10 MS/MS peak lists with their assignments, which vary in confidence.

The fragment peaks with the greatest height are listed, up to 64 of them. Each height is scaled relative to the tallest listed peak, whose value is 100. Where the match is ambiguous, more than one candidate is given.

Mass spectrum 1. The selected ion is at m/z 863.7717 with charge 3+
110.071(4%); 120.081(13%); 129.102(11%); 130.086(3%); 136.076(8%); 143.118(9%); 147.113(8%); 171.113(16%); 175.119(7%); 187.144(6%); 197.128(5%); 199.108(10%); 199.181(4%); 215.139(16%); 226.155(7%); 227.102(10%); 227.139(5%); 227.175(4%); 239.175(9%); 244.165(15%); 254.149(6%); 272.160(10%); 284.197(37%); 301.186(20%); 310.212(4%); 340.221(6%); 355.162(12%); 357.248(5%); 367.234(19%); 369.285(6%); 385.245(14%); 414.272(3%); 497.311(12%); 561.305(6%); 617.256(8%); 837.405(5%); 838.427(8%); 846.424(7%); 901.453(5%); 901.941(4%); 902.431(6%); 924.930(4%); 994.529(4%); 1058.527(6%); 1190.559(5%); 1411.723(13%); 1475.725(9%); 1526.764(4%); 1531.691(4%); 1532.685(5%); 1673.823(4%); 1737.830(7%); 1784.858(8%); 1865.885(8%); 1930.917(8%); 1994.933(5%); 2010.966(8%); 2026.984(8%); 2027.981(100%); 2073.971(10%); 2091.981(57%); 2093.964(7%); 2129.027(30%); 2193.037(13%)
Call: LGILTPEQFDQW(kyn)VRPEDM(ox)LGPK
Assignment confidence: probable
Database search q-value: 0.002
Fragment ions:
2027.981,y17-64
2091.981,y17
284.197,b3
2129.027,y18-64
301.186,y3
171.113,b2
244.165,y2
385.245,internal-GILT
120.081,F immonium
2193.037,y18
355.162,internal-PEQ
497.311,y5-64
129.102,y1-18
2073.971,y17-18
143.118,a2
1475.725,y12
617.256,internal-PEQFD
1865.885,y15
147.113,y1
838.427,y8-64
1930.917,y16-64
1737.830,y14
226.155,y2-18
902.431,y8
561.305,y5
1058.527,y9
1994.933,y16
227.139,y2-17
994.529,y9-64
1526.764,y13-64
924.930,y15-17^2+
1673.823,y14-64
414.272,y4
130.086,y1-17

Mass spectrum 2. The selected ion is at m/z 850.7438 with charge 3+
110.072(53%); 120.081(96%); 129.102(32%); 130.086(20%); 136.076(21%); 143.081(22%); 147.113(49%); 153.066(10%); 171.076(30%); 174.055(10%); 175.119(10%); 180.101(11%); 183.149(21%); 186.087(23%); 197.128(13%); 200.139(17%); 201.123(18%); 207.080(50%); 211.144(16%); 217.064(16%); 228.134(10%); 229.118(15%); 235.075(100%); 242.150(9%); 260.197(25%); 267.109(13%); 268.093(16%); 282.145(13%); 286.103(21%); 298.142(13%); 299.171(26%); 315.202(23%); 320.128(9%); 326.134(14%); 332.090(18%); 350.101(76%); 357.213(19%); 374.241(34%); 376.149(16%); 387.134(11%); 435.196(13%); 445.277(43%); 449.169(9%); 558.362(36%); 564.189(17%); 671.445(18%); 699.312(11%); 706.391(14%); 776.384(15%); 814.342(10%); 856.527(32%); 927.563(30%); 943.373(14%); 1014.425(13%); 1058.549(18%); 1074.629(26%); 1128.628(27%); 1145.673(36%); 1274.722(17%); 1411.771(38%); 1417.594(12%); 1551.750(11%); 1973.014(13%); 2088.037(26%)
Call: M(ox)SDIDTW(diox)EIHEAFAGQILANLK
Assignment confidence: probable
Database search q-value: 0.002
Fragment ions:
235.075,b2
120.081,F immonium
350.101,b3
110.072,H immonium
207.080,a2
147.113,y1
445.277,y4
1411.771,y13
1145.673,y11
558.362,y5
374.241,y3
856.527,y8
129.102,y1-18
171.076,b2-64
927.563,y9
1074.629,y10
299.171,internal-GQI
2088.037,y18
260.197,y2
186.087,internal-GQ
286.103,b3-64
130.086,y1-17
357.213,y3-17
332.090,b3-18
671.445,y6
201.123,internal-DI-28
200.139,internal-NL-28
1274.722,y12
217.064,b2-18
229.118,internal-DI
706.391,y13^2+
1973.014,y17
267.109,internal-HE
228.134,internal-NL
449.169,internal-TW(diox)E
242.150,internal-QI

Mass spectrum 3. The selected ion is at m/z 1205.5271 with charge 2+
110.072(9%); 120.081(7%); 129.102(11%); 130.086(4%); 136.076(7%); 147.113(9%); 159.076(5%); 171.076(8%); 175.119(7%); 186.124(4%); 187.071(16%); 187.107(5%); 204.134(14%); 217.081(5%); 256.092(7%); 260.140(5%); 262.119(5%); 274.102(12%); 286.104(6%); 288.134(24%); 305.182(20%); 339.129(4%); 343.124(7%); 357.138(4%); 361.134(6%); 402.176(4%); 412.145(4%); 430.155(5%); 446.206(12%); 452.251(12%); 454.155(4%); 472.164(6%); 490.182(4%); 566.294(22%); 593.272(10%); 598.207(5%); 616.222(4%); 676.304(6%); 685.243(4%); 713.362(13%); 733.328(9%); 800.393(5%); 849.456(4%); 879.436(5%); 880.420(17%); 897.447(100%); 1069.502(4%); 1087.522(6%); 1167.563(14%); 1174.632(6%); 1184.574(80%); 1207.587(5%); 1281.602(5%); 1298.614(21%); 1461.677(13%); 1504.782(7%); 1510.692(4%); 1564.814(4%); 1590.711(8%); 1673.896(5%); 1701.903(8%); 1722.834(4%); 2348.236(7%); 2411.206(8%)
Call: GESTDGSSVEYNPW(kyn)PSFNFTGK
Assignment confidence: probable
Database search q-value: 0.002
Fragment ions:
897.447,y8
1184.574,y10
288.134,internal-PW(kyn)
566.294,y5
1298.614,y11
305.182,y3
880.420,y8-17
187.071,b2
204.134,y2
1461.677,y12
713.362,y6
452.251,y4
274.102,b3
446.206,internal-PSFN
129.102,y1-18
593.272,internal-PSFNF
733.328,internal-PW(kyn)PSFN
147.113,y1
1590.711,y13
256.092,b3-18
120.081,F immonium
136.076,Y immonium
1087.522,y9
472.164,b5-18
361.134,internal-STDG
879.436,y8-18
260.140,internal-PW(kyn)-28
800.393,y7
262.119,internal-FN
187.107,y2-17
217.081,internal-ES
159.076,a2
130.086,y1-17
402.176,internal-NPW(kyn)
1069.502,y9-18
490.182,b5
616.222,b7-18
186.124,y2-18
357.138,b4-18

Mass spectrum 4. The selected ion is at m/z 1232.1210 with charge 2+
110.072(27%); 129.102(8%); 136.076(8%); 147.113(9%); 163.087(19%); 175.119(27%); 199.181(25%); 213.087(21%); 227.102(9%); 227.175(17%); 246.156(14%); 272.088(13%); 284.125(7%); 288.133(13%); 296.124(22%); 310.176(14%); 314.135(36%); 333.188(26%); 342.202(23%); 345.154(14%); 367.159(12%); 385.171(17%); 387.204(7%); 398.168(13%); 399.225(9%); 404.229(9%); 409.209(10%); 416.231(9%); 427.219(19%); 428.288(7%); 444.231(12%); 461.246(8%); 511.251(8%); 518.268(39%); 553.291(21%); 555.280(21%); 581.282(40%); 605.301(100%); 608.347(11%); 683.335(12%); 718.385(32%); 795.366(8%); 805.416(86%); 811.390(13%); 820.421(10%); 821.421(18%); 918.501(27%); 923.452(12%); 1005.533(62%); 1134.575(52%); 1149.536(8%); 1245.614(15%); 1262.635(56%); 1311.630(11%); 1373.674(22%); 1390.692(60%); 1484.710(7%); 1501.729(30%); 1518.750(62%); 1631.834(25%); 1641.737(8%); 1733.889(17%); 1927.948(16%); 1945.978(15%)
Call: LLDSSPDTLQQQESLSISGQSAR isolated at M+3
Assignment confidence: secure
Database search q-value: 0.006
Fragment ions:
605.301,y6
805.416,y8
1005.533,y10
1518.750,y14
1390.692,y13
1262.635,y12
1134.575,y11
518.268,y5
314.135,internal-PDT
718.385,y7
1501.729,y14-17
175.119,y1
918.501,y9
333.188,y3
1631.834,y15
199.181,a2
342.202,b3
1373.674,y13-17
296.124,internal-PDT-18
213.087,internal-PD
555.280,internal-PDTLQ
427.219,internal-PDTL
227.175,b2
1927.948,y18-17
1245.614,y12-17
246.156,y2
811.390,b8-18
683.335,internal-PDTLQQ
461.246,y4

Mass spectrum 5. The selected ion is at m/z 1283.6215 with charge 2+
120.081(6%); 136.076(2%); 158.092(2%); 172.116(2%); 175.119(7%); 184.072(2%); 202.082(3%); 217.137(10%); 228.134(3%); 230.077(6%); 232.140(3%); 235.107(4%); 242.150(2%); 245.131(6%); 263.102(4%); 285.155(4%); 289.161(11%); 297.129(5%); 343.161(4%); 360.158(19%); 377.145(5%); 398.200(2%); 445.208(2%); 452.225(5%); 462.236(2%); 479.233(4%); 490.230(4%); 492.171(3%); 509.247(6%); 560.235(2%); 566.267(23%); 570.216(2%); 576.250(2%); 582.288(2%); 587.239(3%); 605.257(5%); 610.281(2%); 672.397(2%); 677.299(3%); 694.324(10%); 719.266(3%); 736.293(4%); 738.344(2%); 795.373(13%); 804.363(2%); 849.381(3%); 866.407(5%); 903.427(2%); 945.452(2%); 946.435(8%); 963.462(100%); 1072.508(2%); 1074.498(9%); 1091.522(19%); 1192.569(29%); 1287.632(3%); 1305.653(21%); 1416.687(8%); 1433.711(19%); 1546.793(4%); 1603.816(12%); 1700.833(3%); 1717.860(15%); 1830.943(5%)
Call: MLDFNN(deam)INGLQLTQPATQGGYGGR
Assignment confidence: uncertain
Lower-ranked matches: MLDFN(deam)NINGLQLTQPATQGGYGGR (outside chance)
Same sequence; the site is what is uncertain.
Fragment ions (best match):
963.462,y10
1192.569,y12
566.267,y6
1305.653,y13
1433.711,y14
1091.522,y11
360.158,b3
1717.860,y17
795.373,y8
1603.816,y16
289.161,y3
217.137,a2
694.324,y7
1074.498,y11-17
946.435,y10-17
1416.687,y14-17
175.119,y1
509.247,y5
230.077,internal-NN(deam)
245.131,b2
120.081,F immonium
452.225,y4
866.407,y9
1830.943,y18
377.145,internal-DFN
263.102,internal-DF
736.293,b6
235.107,internal-DF-28
490.230,internal-LDFN
285.155,internal-ING
343.161,internal-NN(deam)I
1546.793,y15
232.140,y2
677.299,y7-17
492.171,internal-DFNN(deam)
719.266,b6-17
202.082,internal-NN(deam)-28
1287.632,y13-18
849.381,b7
1700.833,b15
228.134,internal-IN
945.452,y10-18
136.076,Y immonium
398.200,internal-TQPA
242.150,internal-LQ
158.092,y1-17

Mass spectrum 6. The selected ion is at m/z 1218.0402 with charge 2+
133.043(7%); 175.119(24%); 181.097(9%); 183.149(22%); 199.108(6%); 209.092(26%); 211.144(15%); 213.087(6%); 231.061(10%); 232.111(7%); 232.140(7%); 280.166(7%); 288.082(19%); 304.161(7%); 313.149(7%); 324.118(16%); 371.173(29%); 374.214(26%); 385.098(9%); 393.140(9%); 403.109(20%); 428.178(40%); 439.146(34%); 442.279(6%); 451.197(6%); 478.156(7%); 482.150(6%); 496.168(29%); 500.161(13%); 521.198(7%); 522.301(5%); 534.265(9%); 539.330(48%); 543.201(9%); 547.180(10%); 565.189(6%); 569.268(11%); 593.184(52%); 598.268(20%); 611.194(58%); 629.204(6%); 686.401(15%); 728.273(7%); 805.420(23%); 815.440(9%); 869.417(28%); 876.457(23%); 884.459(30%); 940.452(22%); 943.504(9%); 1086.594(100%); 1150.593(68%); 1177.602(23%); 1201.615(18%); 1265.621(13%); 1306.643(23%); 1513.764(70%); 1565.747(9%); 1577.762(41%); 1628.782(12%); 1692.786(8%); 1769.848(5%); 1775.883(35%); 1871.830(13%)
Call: EPDDGDIDPSQDPIAGTIFM(ox)ER isolated at M+1
Assignment confidence: secure
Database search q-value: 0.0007
Protein's organism: Spodoptera frugiperda
Fragment ions:
1086.594,y10-64
1513.764,y14-64
1150.593,y10
611.194,b6-18
1577.762,y14
428.178,internal-DPSQ
439.146,b4-18
496.168,b5-18
869.417,y7
209.092,b2-18
175.119,y1
876.457,y8-64
805.420,y7-64
940.452,y8
403.109,internal-DDGD
598.268,y4
288.082,internal-DDG
1201.615,y11-64
324.118,b3-18
1265.621,y11
500.161,internal-PDDGD
1628.782,y15-64
534.265,y4-64
1692.786,y15
304.161,y2
313.149,internal-PSQ
629.204,b6
451.197,y3
199.108,a2

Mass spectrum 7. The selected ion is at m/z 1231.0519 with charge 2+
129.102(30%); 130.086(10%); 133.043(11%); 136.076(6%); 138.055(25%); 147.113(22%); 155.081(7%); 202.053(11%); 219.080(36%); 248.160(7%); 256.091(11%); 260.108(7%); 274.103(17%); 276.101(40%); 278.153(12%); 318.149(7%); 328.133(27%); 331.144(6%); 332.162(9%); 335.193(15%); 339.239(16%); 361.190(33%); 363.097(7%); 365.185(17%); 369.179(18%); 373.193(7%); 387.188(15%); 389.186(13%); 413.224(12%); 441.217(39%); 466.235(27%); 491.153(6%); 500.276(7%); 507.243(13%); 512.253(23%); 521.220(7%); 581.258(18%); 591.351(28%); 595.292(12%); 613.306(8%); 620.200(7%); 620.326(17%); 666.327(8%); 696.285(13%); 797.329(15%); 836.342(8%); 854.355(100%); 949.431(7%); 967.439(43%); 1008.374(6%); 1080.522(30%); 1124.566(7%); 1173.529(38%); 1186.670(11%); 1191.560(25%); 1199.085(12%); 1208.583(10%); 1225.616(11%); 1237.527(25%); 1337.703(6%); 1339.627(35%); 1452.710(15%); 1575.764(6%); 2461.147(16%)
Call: AM(ox)GIC(cam)SDQEIMQLIGTDDTSMK isolated at M+1
Assignment confidence: probable
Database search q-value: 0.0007
Protein's organism: Spodoptera frugiperda
Fragment ions:
854.355,y8
967.439,y9
276.101,b3
219.080,b2
1339.627,y12
361.190,a4
1080.522,y10
129.102,y1-18
466.235,y4
1191.560,y11-17
147.113,y1
581.258,y5
274.103,internal-GTD
365.185,y3
387.188,internal-IGTD
1452.710,y13
797.329,y7
389.186,b4
696.285,y6
278.153,y2
133.043,C(cam) immonium
256.091,internal-GTD-18
1208.583,y11
130.086,y1-17
836.342,y8-18
363.097,internal-C(cam)SD
318.149,internal-M(ox)GI
260.108,internal-MQ
373.193,internal-IMQ
155.081,b2-64
949.431,y9-18
1008.374,b9
331.144,internal-GIC(cam)
491.153,internal-C(cam)SDQ

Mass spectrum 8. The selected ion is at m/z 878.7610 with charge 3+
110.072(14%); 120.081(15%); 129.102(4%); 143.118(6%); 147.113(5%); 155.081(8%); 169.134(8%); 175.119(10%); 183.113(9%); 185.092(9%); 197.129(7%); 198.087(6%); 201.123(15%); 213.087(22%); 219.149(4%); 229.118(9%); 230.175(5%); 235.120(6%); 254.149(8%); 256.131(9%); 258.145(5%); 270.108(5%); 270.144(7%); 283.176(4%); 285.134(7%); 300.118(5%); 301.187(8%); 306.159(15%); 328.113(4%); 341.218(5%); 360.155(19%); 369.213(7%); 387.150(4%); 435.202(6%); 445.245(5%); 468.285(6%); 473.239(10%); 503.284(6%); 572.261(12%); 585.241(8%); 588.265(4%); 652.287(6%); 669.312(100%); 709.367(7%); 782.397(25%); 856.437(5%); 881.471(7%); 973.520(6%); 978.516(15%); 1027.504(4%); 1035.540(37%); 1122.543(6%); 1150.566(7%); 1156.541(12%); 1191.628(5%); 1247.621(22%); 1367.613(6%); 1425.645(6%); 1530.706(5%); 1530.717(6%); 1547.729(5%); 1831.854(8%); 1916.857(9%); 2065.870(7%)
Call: LDPDFLVHFGNEPDGPVLPHEMR isolated at M+3
Assignment confidence: secure
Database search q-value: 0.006
Fragment ions:
669.312,y5
1035.540,y9
782.397,y6
213.087,internal-DP
1247.621,y11
360.155,internal-PDF
306.159,y2
978.516,y8
120.081,F immonium
201.123,a2
110.072,H immonium
572.261,y4
175.119,y1
473.239,internal-PDFL
229.118,b2
185.092,internal-DP-28
169.134,internal-PV-28
254.149,internal-GPV
1831.854,y16
155.081,internal-GP
709.367,internal-PDFLVH
1150.566,y10
197.129,internal-PV
285.134,internal-HF
881.471,y7
235.120,internal-PH
652.287,y5-17
435.202,y3
1547.729,y14
1530.706,y14-17
270.108,internal-PDG
588.265,b5
328.113,internal-DPD

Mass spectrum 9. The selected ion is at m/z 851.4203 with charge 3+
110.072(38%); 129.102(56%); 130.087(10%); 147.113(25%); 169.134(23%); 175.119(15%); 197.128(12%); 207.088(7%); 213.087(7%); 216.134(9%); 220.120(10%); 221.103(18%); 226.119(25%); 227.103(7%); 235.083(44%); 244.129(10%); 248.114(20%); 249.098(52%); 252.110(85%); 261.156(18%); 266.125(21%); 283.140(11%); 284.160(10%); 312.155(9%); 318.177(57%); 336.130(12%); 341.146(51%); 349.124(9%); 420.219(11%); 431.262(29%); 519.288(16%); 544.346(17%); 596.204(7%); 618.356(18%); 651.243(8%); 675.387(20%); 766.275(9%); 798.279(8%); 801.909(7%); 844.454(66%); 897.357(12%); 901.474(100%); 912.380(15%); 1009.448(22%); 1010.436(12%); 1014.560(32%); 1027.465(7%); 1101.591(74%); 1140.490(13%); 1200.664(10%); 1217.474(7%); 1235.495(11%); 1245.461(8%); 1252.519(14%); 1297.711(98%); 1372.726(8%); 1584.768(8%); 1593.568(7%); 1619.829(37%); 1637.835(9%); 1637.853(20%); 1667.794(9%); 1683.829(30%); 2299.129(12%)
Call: NHNDDTSKPQDPVSLGPEVVSASR isolated at M+3
Assignment confidence: probable
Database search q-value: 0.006
Protein's organism: Spodoptera frugiperda
Fragment ions:
901.474,y9
1297.711,y13
252.110,b2
1101.591,y11
844.454,y8
341.146,internal-PQD
235.083,b2-17
110.072,H immonium
1619.829,y16-18
1014.560,y10
226.119,internal-PQ
169.134,internal-PV-28
1637.853,y16
618.356,y6
519.288,y5
912.380,b8
175.119,y1
1252.519,b11
197.128,internal-PV
1235.495,b11-17
420.219,y4
1200.664,y12
284.160,internal-PVS
312.155,internal-DPV
766.275,b7-18
216.134,internal-SK
596.204,b5
213.087,internal-DP
227.103,internal-PE

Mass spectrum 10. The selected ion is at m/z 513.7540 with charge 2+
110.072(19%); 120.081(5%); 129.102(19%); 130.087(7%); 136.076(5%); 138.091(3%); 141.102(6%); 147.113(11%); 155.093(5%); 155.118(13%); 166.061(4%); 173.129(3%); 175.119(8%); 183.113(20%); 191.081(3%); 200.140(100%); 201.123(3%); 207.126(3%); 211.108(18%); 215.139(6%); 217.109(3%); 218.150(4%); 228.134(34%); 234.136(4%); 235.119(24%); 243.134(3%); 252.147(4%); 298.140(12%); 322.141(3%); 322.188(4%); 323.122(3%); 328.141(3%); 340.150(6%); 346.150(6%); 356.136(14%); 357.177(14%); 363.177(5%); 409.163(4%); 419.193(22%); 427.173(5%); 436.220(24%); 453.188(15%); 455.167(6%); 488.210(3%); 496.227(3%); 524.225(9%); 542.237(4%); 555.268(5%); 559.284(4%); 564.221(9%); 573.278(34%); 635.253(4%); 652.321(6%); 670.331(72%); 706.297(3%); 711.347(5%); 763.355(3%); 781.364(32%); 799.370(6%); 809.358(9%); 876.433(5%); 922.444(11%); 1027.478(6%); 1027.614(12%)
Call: NLEPHW(diox)AK
Assignment confidence: probable
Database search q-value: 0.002
Fragment ions:
200.140,a2
670.331,y5
228.134,b2
573.278,y4
781.364,y6-18
436.220,y3
235.119,internal-PH
419.193,y3-17
110.072,H immonium
129.102,y1-18
211.108,b2-17
453.188,internal-PHW(diox)
357.177,b3
356.136,internal-HW(diox)
147.113,y1
524.225,internal-PHW(diox)A
809.358,b6
130.087,y1-17
215.139,internal-LE-28
340.150,b3-17
799.370,y6
427.173,internal-HW(diox)A
555.268,y4-18
218.150,y2
201.123,y2-17
243.134,internal-LE
207.126,internal-PH-28
328.141,internal-HW(diox)-28

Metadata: The study's record names Spodoptera frugiperda and Trichoplusia ni. Digestion was done with trypsin. These are deconvoluted peaks, so an ion of higher charge, the precursor included, can appear at its 1+ m/z.